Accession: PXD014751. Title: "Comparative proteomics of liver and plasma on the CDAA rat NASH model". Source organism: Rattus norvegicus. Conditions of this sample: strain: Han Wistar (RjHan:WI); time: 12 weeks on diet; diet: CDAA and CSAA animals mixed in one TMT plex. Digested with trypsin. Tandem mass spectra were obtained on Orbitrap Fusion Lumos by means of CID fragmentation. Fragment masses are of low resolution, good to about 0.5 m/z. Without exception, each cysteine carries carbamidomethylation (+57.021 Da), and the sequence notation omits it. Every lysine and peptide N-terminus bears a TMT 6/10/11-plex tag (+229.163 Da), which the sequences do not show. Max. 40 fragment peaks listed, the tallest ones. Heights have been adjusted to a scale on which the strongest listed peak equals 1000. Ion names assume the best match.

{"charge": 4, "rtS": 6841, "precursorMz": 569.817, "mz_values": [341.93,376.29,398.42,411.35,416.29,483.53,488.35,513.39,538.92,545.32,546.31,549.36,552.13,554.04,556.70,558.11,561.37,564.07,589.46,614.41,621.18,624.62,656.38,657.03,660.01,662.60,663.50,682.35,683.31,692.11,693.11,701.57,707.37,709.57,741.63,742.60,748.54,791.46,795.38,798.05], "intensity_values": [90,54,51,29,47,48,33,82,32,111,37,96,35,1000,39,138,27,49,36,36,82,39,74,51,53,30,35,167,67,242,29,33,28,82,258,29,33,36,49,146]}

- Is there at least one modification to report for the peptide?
  Yes. To report: oxidation on M3.

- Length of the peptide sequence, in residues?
  Number of residues: 15.

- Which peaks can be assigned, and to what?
  y3 at 416.29, y4 at 545.32, y5 at 682.35, y5(2+) at 341.93, y6 at 795.38, y8(2+) at 483.53, b8(2+) at 692.11, b9(2+) at 741.63, b10(2+) at 798.05, b12(3+) at 621.18, y4 isotope at 546.31, y5 isotope at 683.31

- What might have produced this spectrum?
  SKM[Oxidation]PYTEAVIHEIQR
Estimated probability: 99%

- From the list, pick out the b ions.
  b8, b9, b10 and b12.